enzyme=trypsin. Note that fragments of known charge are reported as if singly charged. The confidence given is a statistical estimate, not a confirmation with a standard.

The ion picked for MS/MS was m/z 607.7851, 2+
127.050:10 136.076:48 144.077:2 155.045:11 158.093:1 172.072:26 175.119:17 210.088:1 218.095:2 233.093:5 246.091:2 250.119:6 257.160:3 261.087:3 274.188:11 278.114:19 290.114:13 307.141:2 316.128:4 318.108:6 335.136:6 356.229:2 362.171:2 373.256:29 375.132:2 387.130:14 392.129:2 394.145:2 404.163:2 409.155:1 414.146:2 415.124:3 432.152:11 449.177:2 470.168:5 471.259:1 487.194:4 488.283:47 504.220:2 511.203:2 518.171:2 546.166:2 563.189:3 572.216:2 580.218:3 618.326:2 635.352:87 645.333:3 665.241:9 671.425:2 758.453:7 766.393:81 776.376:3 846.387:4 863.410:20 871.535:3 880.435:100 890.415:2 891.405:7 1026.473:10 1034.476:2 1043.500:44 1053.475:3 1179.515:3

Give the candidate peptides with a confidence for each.
1. GNYNMFDVVR (high)

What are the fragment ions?
175.119: y1, 274.188: y2, 373.256: y3, 488.283: y4, 635.352: y5, 766.393: y6, 880.435: y7, 1043.500: y8, 172.072: b2, 335.136: b3, 449.177: b4, 580.218: b5, 158.093: y1-NH3, 257.160: y2-NH3, 356.229: y3-NH3, 471.259: y4-NH3, 618.326: y5-NH3, 863.410: y7-NH3, 1026.473: y8-NH3, 155.045: b2-NH3, 318.108: b3-NH3, 432.152: b4-NH3, 563.189: b5-NH3, 144.077: a2, 307.141: a3, 218.095: int(NM-CO), 246.091: int(NM), 250.119: int(NY-CO), 278.114: int(NY), 362.171: int(FDV), 394.145: int(MFD), 409.155: int(YNM), 136.076: immonium Y

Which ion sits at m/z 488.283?
The peak at m/z 488.283 is y4: the last 4 residues (DVVR), charge 1+.